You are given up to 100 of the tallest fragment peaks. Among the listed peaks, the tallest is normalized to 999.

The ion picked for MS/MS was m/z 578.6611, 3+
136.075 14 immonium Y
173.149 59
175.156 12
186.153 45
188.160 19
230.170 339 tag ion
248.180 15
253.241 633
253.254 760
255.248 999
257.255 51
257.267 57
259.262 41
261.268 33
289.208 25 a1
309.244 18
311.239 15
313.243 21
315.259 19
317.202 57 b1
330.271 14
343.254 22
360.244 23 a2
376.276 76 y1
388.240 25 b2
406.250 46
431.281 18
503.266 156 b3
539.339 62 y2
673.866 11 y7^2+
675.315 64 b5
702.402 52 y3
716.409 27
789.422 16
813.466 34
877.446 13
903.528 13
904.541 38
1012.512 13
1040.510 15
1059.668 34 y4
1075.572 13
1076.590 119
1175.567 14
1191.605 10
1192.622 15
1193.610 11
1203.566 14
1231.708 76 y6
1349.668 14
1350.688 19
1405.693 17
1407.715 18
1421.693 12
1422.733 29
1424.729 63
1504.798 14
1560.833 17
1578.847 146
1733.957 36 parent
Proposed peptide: (+229.16)-SAN(+0.98)GDK(+229.16)YYK(+229.16)
Estimated probability: 0.90
Modified residues: a TMT 6/10/11-plex tag on the N-terminus, deamidation on N3, a TMT 6/10/11-plex tag on K6 and a TMT 6/10/11-plex tag on K9
Theoretical neutral mass: 1732.9604 Da
Precursor error: +0.6 ppm
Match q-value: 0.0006

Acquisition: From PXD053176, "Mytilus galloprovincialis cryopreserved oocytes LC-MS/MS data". Organism(s): Mytilus galloprovincialis. Experimental condition: material: oocytes; multiplexed conditions: seawater control, DMSO 1.5 M, ethylene glycol 1.5 M, each cryoprotectant with flash freezing or monitored slow freezing; fraction: 5. For digestion, trypsin was used. The instrument used was LTQ Orbitrap Elite.